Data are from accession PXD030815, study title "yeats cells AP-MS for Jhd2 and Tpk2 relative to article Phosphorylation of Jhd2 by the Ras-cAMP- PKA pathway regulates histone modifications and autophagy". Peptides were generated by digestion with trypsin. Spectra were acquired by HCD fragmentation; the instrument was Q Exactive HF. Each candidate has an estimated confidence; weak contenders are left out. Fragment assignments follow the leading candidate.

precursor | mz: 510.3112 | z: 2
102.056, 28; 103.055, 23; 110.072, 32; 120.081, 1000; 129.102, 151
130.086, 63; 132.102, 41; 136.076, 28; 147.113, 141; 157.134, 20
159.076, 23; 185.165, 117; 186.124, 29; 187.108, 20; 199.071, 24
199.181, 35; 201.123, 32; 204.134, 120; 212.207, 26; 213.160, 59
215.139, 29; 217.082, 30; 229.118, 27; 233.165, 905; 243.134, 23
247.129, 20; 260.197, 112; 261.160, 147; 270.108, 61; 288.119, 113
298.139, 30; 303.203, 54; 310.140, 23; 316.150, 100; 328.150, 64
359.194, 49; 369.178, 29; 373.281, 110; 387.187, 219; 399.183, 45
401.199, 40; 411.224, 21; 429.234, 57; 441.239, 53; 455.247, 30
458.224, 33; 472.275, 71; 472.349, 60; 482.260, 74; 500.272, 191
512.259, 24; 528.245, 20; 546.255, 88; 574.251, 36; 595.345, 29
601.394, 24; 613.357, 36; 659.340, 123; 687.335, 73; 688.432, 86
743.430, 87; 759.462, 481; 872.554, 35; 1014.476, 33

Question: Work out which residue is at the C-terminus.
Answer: That is lysine (K).

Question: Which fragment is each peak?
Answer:
y1 +K	147.113
y2 +I	260.197
y3 +L	373.281
y4 +V	472.349
y5 +E	601.394
y7 +AS	759.462
y8 +I	872.554
b2 +FI	261.160
y1-H2O	129.102
y1-NH3	130.086
a2	233.165
internal AS	159.076
internal VL-CO	185.165
internal SE-H2O	199.071
internal EV-CO	201.123
internal VL	213.160
internal SE	217.082
internal EV	229.118
internal ASE-H2O	270.108
internal ASE	288.119
internal SEV-H2O	298.139
internal SEV	316.150
internal ASEV	387.187
internal SEVL	429.234
imm E	102.056
imm F	120.081

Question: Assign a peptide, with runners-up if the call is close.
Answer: FIASEVLIK
Match confidence: confident

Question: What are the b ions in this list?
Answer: b2.

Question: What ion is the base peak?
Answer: m/z 120.081 is labelled imm F, which refers to the immonium ion of phenylalanine.